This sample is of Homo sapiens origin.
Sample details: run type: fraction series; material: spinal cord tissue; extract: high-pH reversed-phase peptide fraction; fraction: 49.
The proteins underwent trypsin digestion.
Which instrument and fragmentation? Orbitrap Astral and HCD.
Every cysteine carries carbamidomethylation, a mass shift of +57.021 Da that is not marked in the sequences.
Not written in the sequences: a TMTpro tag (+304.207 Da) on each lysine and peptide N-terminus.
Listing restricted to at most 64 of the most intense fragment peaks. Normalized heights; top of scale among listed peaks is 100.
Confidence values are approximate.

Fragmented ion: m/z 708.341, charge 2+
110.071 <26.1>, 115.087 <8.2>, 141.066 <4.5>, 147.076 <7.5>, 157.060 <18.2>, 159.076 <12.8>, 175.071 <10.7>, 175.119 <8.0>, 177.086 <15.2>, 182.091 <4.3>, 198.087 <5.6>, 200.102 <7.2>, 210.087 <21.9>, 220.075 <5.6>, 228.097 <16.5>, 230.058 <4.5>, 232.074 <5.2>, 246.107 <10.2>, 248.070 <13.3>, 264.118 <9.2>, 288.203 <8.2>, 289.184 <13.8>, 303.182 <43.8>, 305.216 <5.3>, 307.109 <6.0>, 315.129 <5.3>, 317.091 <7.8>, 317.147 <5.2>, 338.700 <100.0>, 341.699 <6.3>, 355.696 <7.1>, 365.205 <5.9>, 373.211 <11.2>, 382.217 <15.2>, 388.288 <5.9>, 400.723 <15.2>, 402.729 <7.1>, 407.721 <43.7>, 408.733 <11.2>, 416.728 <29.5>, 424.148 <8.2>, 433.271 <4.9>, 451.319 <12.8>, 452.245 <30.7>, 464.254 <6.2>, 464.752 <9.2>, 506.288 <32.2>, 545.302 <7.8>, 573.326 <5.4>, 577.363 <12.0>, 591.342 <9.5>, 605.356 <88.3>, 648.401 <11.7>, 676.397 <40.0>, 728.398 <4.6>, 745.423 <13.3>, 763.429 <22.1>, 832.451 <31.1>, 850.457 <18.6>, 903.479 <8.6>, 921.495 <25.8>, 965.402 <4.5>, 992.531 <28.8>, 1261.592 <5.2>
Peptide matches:
#1 SNVASSAACSSA (prob. 99%)
Elemental formula: C49[13C]7H95N15[15N]2O23S; Cleavages seen: 9 of 11; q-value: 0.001; Protein match: Alpha-internexin (INA, Q16352); Location: 46-57; Protein's organism: Homo sapiens; Neutral mass: 1414.667 Da; Termini: one end was not made by the enzyme
Fragment matches: {"177.086": "y2", "264.118": "y3", "424.148": "y4", "506.288": "b2", "605.356": "b3", "676.397": "b4", "763.429": "b5", "850.457": "b6", "921.495": "b7", "992.531": "b8", "159.076": "y2-H2O", "246.107": "y3-H2O", "745.423": "b5-H2O", "832.451": "b6-H2O", "903.479": "b7-H2O", "577.363": "a3", "648.401": "a4", "317.147": "internal ASSA", "305.216": "whole tag"}